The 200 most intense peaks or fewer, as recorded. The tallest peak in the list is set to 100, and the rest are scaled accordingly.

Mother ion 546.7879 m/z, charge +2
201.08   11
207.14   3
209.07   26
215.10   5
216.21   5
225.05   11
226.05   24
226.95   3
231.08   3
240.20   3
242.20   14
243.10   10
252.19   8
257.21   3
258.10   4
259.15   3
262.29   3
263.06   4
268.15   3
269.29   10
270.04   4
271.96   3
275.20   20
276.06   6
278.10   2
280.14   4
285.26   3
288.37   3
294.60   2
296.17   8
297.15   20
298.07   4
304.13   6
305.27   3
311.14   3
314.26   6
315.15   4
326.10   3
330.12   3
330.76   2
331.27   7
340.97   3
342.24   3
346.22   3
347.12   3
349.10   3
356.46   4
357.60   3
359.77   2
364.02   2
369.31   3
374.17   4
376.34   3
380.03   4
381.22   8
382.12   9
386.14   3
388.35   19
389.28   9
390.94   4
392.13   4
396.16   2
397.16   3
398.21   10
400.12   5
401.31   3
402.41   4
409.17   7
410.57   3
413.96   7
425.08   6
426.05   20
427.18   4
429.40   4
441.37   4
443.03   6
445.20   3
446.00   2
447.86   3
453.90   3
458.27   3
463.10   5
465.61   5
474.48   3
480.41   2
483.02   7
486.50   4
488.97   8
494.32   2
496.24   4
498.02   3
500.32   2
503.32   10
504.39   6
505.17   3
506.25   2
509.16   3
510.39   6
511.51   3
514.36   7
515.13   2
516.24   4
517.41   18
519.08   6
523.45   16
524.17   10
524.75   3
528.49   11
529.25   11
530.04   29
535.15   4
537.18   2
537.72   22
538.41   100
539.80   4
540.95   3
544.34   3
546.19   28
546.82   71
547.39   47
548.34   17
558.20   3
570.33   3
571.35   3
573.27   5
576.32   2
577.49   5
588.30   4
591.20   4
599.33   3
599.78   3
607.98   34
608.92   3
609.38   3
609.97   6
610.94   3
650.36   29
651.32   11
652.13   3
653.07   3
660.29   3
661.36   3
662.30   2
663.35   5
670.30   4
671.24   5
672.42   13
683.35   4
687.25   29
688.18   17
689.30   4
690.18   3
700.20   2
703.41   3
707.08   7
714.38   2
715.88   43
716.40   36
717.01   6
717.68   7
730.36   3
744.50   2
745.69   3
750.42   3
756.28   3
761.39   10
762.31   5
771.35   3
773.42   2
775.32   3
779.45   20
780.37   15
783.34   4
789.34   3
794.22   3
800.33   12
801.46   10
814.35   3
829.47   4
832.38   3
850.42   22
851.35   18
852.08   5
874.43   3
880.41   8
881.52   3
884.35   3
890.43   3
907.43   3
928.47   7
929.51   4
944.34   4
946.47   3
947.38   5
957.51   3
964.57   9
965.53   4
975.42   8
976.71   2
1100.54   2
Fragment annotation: 215.10: a(2); 225.05: b(2)-18; 226.05: b(2)-17; 243.10: b(2); 275.20: y(2); 296.17: b(3)-18; 297.15: b(3)-17; 388.35: y(3); 503.32: y(4); 537.72: p-18^2; 573.27: b(5)-17; 650.36: y(5); 651.32: y(5) iso1; 687.25: b(6)-18; 688.18: b(6)-18 iso1; 761.39: y(6)-18; 779.45: y(6); 800.33: b(7)-18; 850.42: y(7); 928.47: b(8)-18; 964.57: y(8); 965.53: y(8) iso1
Rank 1: QNAEFDIKK [99%]
Molecular formula: C48H77N13O16
Share of listed intensity explained: 21%
Cleavages seen: 7 of 8
Observed mass: 1091.561 Da
Order not shown by the fragments: none

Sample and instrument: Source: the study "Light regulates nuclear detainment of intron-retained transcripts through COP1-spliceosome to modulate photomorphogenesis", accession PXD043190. Sample organism: Arabidopsis thaliana. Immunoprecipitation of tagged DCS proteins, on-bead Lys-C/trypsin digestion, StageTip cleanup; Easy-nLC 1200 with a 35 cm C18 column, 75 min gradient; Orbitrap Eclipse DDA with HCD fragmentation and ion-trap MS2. The peptides come from proteins digested with trypsin. These are HCD spectra. Fragments were measured at unit resolution, so match them within 0.5 m/z.